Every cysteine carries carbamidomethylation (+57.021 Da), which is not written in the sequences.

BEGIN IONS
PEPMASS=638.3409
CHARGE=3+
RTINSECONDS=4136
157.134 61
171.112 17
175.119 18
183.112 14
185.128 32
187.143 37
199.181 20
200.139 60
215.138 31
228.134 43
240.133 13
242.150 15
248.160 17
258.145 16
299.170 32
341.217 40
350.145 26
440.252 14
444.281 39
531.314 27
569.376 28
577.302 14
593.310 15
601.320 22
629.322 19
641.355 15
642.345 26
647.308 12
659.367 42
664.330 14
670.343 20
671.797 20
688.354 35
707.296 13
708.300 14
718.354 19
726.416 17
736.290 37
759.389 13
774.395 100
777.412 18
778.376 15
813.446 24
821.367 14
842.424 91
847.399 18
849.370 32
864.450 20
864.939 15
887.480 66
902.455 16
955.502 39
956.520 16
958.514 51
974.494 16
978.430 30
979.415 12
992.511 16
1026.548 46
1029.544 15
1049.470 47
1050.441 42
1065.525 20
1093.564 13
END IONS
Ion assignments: {"248.160": "y2 +TK", "444.281": "y4 +PV", "531.314": "y5 +S", "659.367": "y6 +Q", "774.395": "y7 +D", "887.480": "y8 +L", "958.514": "y9 +A", "258.145": "b2 +KE", "601.320": "b5 +ETL", "688.354": "b6 +S", "842.424": "b8 +PG", "955.502": "b9 +I", "1026.548": "b10 +A", "641.355": "y6-H2O", "642.345": "y6-NH3", "240.133": "b2-H2O", "670.343": "b6-H2O", "242.150": "int. GIA"}
Peptide candidates:
1. KEETLSPGIALDQSPVTK	confident
Theoretical neutral mass: 1912.0153 Da | Precursor error: -7.5 ppm | Source protein: Phostensin (Ppp1r18, G3HQQ2) | Measured neutral mass: 1912.001 Da

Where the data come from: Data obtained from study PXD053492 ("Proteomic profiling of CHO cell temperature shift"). The sample was taken from Cricetulus griseus. Sample details: strain: CHO-K1 (monoclonal antibody producing); material: cells; medium: SFM-II; treatment: temperature shift to 31 °C. Digestion: trypsin. Spectra were recorded on Orbitrap Eclipse using HCD fragmentation.